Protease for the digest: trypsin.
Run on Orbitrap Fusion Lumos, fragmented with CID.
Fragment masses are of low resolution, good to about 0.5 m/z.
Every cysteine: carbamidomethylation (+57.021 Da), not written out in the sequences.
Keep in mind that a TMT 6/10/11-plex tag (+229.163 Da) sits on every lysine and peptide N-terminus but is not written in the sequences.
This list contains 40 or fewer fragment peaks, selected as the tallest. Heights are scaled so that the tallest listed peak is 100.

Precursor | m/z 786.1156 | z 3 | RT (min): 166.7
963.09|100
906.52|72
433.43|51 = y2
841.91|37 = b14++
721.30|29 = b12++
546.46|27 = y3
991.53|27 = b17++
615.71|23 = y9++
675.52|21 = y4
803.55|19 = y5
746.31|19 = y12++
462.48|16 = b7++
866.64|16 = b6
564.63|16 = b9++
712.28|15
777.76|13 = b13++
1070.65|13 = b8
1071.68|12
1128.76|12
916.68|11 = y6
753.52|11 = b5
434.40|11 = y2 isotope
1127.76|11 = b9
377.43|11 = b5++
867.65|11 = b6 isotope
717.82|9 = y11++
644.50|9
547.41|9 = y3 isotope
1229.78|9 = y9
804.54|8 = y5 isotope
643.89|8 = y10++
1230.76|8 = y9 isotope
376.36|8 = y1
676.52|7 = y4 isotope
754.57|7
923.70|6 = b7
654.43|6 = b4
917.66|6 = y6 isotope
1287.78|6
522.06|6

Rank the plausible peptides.
SHTVVIGFGPSELQELGK
Assignment confidence: very high, 99%
Lower-ranked matches: n/a